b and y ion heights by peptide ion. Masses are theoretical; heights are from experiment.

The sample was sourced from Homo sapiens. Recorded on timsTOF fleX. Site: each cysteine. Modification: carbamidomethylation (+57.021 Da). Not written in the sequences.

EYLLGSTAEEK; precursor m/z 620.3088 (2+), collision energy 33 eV
663.33 47 b6
834.42 10 y8
835.42 25 b8
947.50 100 y9
964.46 30 b9

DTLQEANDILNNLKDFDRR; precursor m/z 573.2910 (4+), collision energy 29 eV
816.93 38 y13++
852.44 70 y14++
887.37 48 b8
916.97 100 y15++
981.00 39 y16++
1000.46 41 b9

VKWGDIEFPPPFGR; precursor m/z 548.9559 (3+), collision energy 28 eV
573.31 100 y5
817.44 30 y7
828.43 97 b7
946.48 36 y8
975.49 100 b8

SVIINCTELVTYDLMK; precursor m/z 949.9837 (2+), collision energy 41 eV
788.40 100 b7
869.44 29 y7
982.53 84 y8
1030.52 24 b9
1111.57 75 y9

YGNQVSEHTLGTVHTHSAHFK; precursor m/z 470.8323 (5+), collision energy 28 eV
778.34 54 b7
827.42 36 y7
894.94 100 y16++
960.45 98 b18++
964.47 63 y8

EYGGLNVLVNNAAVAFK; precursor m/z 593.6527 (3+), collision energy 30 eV
834.45 55 y8
846.44 20 b8
933.52 100 y9
1046.60 60 y10

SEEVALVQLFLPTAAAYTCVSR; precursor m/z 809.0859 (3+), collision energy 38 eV
622.30 30 y5
849.44 23 y15++
856.40 40 y7
927.44 100 y8
969.53 31 b9
998.47 42 y9

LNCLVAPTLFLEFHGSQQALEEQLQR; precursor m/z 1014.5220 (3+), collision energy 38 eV
671.35 77 b6
915.49 100 y7
1030.51 65 y17++
1064.04 69 b19++
1087.06 33 y18++
1114.59 13 y9
1186.11 100 y20++
1221.62 11 y21++

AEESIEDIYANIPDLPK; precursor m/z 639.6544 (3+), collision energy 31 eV
569.33 31 y5
694.36 64 y12++
858.94 72 y15++
867.49 36 y8
887.40 62 b8
1030.56 100 y9
1050.46 91 b9

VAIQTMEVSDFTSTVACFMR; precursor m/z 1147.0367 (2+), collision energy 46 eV
872.45 60 b8
884.41 49 y7
959.49 18 b9
971.44 66 y8
1072.49 54 y9
1074.51 100 b10
1219.56 17 y10
1221.58 71 b11

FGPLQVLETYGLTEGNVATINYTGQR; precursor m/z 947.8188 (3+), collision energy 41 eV
818.92 32 y15++
884.49 39 b8
952.48 87 y8
979.48 16 y18++
985.54 52 b9
1023.52 100 y9
1122.59 21 y10
1148.60 35 b10